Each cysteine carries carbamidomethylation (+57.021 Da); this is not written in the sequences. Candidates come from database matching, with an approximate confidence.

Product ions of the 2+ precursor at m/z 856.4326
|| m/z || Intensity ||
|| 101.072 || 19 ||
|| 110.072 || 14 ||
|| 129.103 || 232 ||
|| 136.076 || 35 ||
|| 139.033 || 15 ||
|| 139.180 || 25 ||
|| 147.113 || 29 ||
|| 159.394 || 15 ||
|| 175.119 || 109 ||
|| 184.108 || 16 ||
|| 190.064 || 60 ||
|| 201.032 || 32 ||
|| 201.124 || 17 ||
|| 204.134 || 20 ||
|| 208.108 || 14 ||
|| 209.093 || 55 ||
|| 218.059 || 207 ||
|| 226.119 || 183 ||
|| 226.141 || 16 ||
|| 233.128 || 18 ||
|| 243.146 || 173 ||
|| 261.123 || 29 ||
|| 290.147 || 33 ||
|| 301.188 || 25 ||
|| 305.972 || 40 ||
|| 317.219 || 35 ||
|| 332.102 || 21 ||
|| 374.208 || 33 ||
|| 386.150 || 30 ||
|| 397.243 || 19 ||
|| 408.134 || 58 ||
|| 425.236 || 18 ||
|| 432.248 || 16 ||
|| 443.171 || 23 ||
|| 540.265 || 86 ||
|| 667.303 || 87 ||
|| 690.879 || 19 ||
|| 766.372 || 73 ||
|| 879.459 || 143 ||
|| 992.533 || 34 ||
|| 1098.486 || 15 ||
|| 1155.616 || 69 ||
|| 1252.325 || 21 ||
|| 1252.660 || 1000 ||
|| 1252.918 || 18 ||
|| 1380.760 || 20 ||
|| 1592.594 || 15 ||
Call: GCNKPYILVTFEDR
Chance of being right: 90%
Modifications: only the fixed ones; Formula: C76H118N20O23S; Precursor error: +6.3 ppm; Bond coverage: 10 of 13; Protein match: Exosporium glycoprotein (bclA1, Q18D69); Organism: Clostridioides difficile
Labelled peaks: 175.119: y1 | 290.147: y2 | 667.303: y5 | 766.372: y6 | 879.459: y7 | 992.533: y8 | 1155.616: y9 | 1252.660: y10 | 1380.760: y11 | 690.879: y11++ | 218.059: b2 | 332.102: b3 | 443.171: b4-NH3 | 190.064: a2 | 201.124: internal VT | 233.128: internal PY-CO | 243.146: internal NK | 261.123: internal PY | 374.208: internal PYI | 136.076: immonium Y

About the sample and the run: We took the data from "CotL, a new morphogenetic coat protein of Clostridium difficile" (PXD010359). The sample was obtained from Clostridioides difficile 630. The proteins underwent trypsin digestion. Instrument = Q Exactive HF; fragmentation = HCD.